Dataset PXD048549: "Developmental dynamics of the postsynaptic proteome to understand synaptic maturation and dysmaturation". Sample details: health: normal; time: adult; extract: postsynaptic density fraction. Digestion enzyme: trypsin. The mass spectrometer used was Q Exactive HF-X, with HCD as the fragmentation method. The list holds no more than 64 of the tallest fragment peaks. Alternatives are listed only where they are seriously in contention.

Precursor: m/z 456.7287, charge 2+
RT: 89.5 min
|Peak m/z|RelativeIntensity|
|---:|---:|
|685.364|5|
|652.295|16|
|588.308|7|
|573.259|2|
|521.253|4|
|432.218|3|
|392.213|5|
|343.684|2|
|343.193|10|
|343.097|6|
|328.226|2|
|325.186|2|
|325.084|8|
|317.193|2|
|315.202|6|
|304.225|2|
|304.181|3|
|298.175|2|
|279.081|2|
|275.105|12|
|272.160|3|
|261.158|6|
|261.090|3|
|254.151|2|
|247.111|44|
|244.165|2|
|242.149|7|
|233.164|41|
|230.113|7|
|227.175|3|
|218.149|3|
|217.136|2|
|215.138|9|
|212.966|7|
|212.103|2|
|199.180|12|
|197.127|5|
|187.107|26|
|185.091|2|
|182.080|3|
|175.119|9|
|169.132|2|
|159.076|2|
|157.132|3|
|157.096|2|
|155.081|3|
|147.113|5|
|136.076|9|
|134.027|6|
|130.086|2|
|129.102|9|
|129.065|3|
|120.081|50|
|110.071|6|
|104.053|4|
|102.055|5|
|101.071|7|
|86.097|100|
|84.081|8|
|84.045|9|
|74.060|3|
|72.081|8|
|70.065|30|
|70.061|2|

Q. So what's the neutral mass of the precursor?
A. It comes to 911.443 Da, via (m/z − 1.00728) × 2.

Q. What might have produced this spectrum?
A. FIMESSAK [fairly confident]

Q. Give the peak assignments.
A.
m/z 86.10: imm(L/I)
m/z 120.08: imm(F)
m/z 233.16: a2
m/z 652.30: y6
m/z 129.10: y1-H2O
m/z 84.05: imm(E-H2O)
m/z 84.08: imm(K-NH3)
m/z 261.16: b2
m/z 147.11: y1
m/z 102.06: imm(E)
m/z 392.21: y4
m/z 104.05: imm(M)
m/z 261.09: int ME
m/z 218.15: y2
m/z 130.09: y1-NH3
m/z 159.08: int SA